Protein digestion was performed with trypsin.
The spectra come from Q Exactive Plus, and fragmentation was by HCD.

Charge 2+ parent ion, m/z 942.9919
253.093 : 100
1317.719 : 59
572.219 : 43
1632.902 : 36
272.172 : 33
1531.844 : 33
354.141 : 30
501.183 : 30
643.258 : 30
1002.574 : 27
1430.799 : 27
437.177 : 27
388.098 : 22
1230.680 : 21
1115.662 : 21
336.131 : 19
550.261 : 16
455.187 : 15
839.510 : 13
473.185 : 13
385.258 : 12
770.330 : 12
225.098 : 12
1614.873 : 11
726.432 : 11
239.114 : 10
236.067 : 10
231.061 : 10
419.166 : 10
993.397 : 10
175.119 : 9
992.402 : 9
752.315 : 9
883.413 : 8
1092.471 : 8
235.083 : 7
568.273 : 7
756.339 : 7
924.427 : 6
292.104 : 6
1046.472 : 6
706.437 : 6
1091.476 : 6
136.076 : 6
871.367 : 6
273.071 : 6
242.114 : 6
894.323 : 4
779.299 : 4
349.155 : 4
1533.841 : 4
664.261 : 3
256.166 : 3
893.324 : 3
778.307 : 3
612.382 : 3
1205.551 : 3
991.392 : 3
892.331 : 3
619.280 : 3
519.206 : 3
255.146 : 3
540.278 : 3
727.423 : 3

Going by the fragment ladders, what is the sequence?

The 2+ precursor ion, m/z 942.9919, has neutral mass 1883.969 Da.

For the y series, read from the C-terminus and start from water plus a proton (19.018):
y1 175.119: +156.101 = R
y2 272.172: +97.053 = P
y3 385.258: +113.086 = L/I
y5 612.382: +227.124 = a gap that could be A + R, or L/I + N, or Q + V
y6 726.432: +114.050 = N
y7 839.510: +113.078 = L/I
y8 1002.574: +163.064 = Y
y9 1115.662: +113.088 = L/I
y10 1230.680: +115.018 = D
y11 1317.719: +87.039 = S
y12 1430.799: +113.080 = L/I
y13 1531.844: +101.045 = T
y14 1632.902: +101.058 = T
The gap from the last y ion to the whole peptide (MH+) is 252.07, which corresponds to a gap that could be D + H

b series, N-terminal end first, starting from the mass of a proton (1.007):
b2 253.093: +252.086 = a gap that could be D + H
b3 354.141: +101.048 = T
b4 455.187: +101.046 = T
b5 568.273: +113.086 = L/I
b7 770.330: +202.057 = a gap that could be D + S
b8 883.413: +113.083 = L/I
b9 1046.472: +163.059 = Y

What the steps support is {252.086}TTLSDLYLN{227.124}LPR; they leave the rest open. Mass does not tell L from I, so L stands for either.

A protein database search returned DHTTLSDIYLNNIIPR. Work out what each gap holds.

252.086 Da is DH, whose residues add up to 252.086.
227.124 Da is NI, whose residues add up to 227.127.
Whole peptide: calculated 1883.974 Da, measured 1883.969.

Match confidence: 99%
Peak assignments: y1 = 175.119 | y2 = 272.172 | y3 = 385.258 | y5 = 612.382 | y6 = 726.432 | y7 = 839.510 | y8 = 1002.574 | y9 = 1115.662 | y10 = 1230.680 | y11 = 1317.719 | y12 = 1430.799 | y13 = 1531.844 | y14 = 1632.902 | b2 = 253.093 | b3 = 354.141 | b4 = 455.187 | b5 = 568.273 | b7 = 770.330 | b8 = 883.413 | b9 = 1046.472 | y2-NH3 = 255.146 | y14-H2O = 1614.873 | b2-H2O = 235.083 | b3-H2O = 336.131 | b4-H2O = 437.177 | b5-H2O = 550.261 | b7-H2O = 752.315 | a2 = 225.098 | a5 = 540.278 | int HT = 239.114 | immonium Y = 136.076